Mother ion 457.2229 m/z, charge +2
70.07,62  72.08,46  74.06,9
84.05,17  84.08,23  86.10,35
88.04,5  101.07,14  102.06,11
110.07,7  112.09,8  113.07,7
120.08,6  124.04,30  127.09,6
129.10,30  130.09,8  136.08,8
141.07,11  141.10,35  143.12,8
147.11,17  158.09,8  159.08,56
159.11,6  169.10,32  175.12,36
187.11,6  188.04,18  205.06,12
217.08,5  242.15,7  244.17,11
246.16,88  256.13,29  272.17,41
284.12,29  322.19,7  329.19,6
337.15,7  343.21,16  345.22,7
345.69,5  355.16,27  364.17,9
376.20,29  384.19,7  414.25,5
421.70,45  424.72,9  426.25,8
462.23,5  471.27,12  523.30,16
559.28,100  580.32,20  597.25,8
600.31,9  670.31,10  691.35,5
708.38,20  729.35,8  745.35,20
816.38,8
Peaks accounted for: y1 +R (175.12) | y2 +A (246.16) | y4 +TD (462.23) | y5 +P (559.28) | y6 +E[Carbamidomethyl] (745.35) | y7(2+) +P (421.70) | b2 +AP (169.10) | b3 +E[Carbamidomethyl] (355.16) | y1-NH3 (158.09) | y6-H2O(2+) (364.17) | b3-H2O (337.15) | a2 (141.10) | int PE[Carbamidomethyl]PTD (597.25) | imm. P (70.07) | imm. T (74.06) | imm. D (88.04) | imm. R-NH3 (112.09)
Possible sequences: {"APE[Carbamidomethyl]PTDAR": 0.90}
Elemental formula: C37H60N12O15
Calculated mass: 912.4301 Da
Precursor error: +1.2 ppm
Share of listed intensity explained: 41%
Backbone bonds with an ion: 6 of 7
Protein's organism: Homo sapiens
Neutral mass: 912.431 Da
Order not fixed by the main ion series: T5-D6

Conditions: The sample under study is from Homo sapiens. The peptides come from proteins digested with trypsin. Data were collected with HCD fragmentation on Q Exactive HF.